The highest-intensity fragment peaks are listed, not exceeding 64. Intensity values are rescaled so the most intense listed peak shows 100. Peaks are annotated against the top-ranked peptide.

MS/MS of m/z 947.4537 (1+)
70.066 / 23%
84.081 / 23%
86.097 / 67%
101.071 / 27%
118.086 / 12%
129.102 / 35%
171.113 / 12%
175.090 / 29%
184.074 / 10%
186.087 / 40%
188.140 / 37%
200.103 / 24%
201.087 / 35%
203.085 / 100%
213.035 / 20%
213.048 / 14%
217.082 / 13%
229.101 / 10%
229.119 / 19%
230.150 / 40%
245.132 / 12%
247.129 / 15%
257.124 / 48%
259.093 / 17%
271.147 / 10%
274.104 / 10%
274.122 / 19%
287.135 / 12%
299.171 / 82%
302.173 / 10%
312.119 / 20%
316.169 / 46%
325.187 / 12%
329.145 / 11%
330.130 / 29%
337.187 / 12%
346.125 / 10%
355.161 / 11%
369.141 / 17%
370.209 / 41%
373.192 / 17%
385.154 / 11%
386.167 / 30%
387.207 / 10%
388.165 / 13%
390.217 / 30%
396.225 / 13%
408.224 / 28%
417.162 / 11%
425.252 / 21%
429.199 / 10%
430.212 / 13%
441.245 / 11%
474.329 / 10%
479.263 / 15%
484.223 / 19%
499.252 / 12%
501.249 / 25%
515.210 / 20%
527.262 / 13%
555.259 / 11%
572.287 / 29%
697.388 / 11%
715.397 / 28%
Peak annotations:
- y1 +V, 118.086
- y2 +E, 247.129
- b2 +AM, 203.085
- b3 +L, 316.169
- b4 +G, 373.192
- b5 +Q, 501.249
- b6 +A, 572.287
- y2-18, 229.119
- y4-18, 429.199
- b5-17, 484.223
- b6-17, 555.259
- a2, 175.090
- internal GQA, 257.124
- internal LGQ, 299.171
- internal AEE-18, 312.119
- internal QAE, 329.145
- internal AEE, 330.130
- internal LGQA, 370.209
- internal GQAE, 386.167
- internal MLGQ, 430.212
- Imm-L/I, 86.097
- Imm-Q, 101.071
Putative peptide: AMLGQAEEV 99%
Modified residues: none; Elemental formula: C39H66N10O15S; Calculated monoisotopic mass: 946.4430 Da; Precursor mass error: +3.6 ppm; Explained intensity: 49%; Organism: Homo sapiens; Order not shown by the fragments: A1-M2

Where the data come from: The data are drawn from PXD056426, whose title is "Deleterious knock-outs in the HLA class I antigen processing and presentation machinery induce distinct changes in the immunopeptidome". The sample originates from Homo sapiens. The samples were not digested with a protease. Peptides were fragmented with HCD and the spectra were recorded on Q Exactive HF.